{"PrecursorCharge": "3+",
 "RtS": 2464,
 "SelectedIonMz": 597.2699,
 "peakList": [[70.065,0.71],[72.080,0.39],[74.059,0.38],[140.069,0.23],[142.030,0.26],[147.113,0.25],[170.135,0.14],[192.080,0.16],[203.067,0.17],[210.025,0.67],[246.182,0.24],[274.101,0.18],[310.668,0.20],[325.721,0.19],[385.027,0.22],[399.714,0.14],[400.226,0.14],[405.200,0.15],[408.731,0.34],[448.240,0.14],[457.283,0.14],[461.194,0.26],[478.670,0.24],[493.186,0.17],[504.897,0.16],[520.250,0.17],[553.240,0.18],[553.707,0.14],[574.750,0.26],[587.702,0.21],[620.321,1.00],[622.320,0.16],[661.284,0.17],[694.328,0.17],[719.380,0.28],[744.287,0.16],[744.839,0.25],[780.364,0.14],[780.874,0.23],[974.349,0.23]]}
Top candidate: DDATFHN[Deamidated]GDPVTASDVK (prob. 0.90)
Mods: deamidation on N7; Elemental formula: C75H112N20O31; Precursor mass error: +4.3 ppm; Share of listed intensity explained: 54%; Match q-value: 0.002
Explained peaks: P immonium = 70.065 | V immonium = 72.080 | y1++ = 74.059 | y1 = 147.113 | a2 = 203.067 | y2 = 246.182 | a3 = 274.101 | y6++ = 310.668 | y8-H2O++ = 399.714 | y8++ = 408.731 | y4 = 448.240 | b9-H2O++ = 478.670 | y6 = 620.321 | y13++ = 694.328 | y7 = 719.380 | y14++ = 744.839 | y15++ = 780.364 | b9 = 974.349

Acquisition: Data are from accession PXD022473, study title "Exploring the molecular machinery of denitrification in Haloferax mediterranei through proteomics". Organism of origin: Haloferax mediterranei ATCC 33500. Sample conditions: strain: R-4 (ATCC 33500); material: membrane fraction (detergent micelles); genotype: wild type; treatment: anaerobic with 50 mM nitrate (denitrifying); time: 6 days anaerobic incubation; medium: 20% salt water with 0.5% yeast extract; extract: Triton X-100 solubilised membrane proteins; method: reversed-phase peptide LC, positive ESI QTOF, Auto MS/MS. The sample was digested using trypsin. Fragmentation by CID.